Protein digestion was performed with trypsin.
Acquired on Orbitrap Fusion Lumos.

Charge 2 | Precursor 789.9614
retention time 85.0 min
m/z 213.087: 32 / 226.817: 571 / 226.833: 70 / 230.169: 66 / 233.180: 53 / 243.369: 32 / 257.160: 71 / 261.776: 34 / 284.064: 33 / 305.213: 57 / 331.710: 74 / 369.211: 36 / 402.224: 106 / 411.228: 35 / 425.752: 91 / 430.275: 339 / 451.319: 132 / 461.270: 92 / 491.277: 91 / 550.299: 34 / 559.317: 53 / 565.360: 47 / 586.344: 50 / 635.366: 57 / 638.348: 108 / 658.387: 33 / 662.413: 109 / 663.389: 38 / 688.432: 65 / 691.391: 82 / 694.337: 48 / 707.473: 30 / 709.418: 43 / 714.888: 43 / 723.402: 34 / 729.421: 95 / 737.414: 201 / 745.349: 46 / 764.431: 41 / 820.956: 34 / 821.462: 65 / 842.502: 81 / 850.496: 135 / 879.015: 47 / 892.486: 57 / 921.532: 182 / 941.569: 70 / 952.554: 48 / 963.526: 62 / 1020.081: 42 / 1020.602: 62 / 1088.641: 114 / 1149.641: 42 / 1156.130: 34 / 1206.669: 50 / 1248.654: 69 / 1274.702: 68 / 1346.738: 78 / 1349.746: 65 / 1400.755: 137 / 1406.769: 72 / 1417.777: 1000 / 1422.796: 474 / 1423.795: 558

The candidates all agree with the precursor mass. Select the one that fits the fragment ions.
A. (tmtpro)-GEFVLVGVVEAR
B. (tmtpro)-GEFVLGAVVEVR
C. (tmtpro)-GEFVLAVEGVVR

C

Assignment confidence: 0.99
Fragment matches: y4 at 430.275 | b4 at 737.414 | b6 at 921.532 | b5 at 850.496 | y10 at 1088.641 | b3 at 638.348 | y7 at 729.421 | b2 at 491.277 | y8 at 842.502 | y2-NH3 at 257.160 | y9 at 941.569 | b7 at 1020.602 | cleaved tag at 305.213 | y5 at 559.317 | b9 at 1206.669 | a4 at 709.418 | b8 at 1149.641 | y6 at 658.387